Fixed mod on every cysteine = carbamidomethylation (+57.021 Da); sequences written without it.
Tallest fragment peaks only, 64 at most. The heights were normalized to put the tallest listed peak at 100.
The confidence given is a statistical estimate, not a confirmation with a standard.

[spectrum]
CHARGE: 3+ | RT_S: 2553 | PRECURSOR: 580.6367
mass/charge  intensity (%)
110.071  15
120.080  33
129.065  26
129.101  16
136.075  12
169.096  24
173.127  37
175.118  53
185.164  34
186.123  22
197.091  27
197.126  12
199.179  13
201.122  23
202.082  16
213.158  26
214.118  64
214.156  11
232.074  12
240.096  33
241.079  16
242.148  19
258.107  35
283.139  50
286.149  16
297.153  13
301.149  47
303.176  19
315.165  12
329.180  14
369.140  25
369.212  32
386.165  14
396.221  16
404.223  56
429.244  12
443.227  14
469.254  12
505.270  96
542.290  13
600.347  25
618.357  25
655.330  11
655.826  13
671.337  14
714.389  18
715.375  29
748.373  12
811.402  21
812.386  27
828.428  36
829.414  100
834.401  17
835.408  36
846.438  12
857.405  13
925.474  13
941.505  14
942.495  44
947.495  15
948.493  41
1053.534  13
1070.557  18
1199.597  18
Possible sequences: unassigned

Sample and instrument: Digest: trypsin. Data were collected with HCD fragmentation on Orbitrap Exploris 480.